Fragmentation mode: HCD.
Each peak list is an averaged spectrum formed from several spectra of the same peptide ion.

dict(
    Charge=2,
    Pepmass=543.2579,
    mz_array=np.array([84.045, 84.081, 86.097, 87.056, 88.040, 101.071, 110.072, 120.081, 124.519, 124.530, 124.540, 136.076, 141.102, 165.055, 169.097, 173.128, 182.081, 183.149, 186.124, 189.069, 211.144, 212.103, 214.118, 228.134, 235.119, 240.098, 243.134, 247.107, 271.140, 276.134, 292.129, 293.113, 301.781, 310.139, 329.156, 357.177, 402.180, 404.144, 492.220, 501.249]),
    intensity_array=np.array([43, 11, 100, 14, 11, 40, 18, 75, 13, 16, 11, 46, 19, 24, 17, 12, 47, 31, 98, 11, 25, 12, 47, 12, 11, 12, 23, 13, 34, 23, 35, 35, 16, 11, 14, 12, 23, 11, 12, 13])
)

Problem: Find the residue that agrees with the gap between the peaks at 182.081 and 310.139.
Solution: Gap 128.058: glutamine (Q), residue mass 128.059.

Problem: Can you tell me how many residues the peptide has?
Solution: Peptide length = 9 residues.

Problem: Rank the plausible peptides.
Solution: NVGMVFQQY [confident, 99%]

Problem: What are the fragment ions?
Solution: a2 = 186.124 | imm(F) = 120.081 | b2 = 214.118 | y1 = 182.081 | imm(Y) = 136.076 | imm(Q-NH3) = 84.045 | imm(Q) = 101.071 | y2-H2O = 292.129 | y2-NH3 = 293.113 | b3 = 271.140 | internal-FQ = 276.134 | b4 = 402.180 | a1 = 87.056 | b5 = 501.249 | y2 = 310.139 | internal-GM = 189.069

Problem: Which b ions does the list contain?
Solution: b2, b3, b4 and b5.

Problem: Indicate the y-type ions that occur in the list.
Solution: y1 and y2.

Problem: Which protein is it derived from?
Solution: Arginine transport ATP-binding protein ArtP (artP, P0AAF6), residues 83 to 91.

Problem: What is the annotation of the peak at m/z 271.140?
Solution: Ion b3 is the peak at m/z 271.140: the first 3 residues (NVG), charge 1+.